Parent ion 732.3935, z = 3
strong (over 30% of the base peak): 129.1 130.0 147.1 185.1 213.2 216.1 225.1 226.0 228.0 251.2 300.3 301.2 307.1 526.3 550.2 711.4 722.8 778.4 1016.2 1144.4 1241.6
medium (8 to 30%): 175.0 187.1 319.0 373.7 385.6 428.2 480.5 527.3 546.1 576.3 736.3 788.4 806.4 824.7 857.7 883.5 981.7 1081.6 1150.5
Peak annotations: {"y1": 147.1, "y3": 301.2, "y5": 526.3, "y7": 711.4, "y11": 1081.6, "y12": 1241.6, "y15^2": 778.4, "b2": 213.2, "y1-H2O": 129.1, "y2-NH3": 187.1, "y8-H2O": 806.4, "b19-H2O^2": 1016.2, "a2": 185.1, "y14-H2O^3 or y14-NH3^3": 480.5}
ID: LVQWIVSQC[Carbamidomethyl]GEAIGKPQPGK
Assignment confidence: very strong
Modifications: carbamidomethylation on C9 | Elemental formula: C98H159N27O28S | Theoretical neutral mass: 2194.1569 Da | Matched intensity: 45% | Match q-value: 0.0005 | Protein: Transgelin (tagln2, Q6TGT5) | Residues: 30-49 | Order not fixed by the main ion series: L1-V2, Q3-I5, V6-Q8, G10-I13, G14-K15, P16-Q17, P18-G19

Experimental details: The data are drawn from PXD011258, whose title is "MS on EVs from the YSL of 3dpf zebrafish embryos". Source species: Danio rerio. Digest: trypsin. How were the spectra acquired? On LTQ Orbitrap, using HCD. The fragment scans are low resolution (about ±0.5 m/z).